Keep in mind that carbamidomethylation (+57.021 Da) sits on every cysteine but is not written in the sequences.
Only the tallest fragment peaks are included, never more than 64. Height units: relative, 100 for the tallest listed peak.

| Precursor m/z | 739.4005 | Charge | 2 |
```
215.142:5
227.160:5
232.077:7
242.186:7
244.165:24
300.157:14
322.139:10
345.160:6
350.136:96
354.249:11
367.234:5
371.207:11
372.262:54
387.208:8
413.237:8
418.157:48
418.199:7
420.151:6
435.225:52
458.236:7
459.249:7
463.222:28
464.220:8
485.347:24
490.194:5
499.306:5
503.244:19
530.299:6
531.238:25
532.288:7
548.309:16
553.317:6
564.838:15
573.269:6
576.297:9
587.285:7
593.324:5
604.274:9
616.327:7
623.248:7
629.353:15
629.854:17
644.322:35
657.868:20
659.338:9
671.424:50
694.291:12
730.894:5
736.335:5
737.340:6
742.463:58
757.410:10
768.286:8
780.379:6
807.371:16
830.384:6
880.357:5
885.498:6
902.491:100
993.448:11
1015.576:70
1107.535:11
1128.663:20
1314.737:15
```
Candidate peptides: no peptide assigned
Observed mass: 1476.786 Da

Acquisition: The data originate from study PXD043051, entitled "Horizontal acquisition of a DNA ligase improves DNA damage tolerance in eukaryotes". The analysed material came from Adineta vaga. Sample details: material: whole animal soluble protein extract. Digestion: trypsin. Analysis was carried out on timsTOF Pro.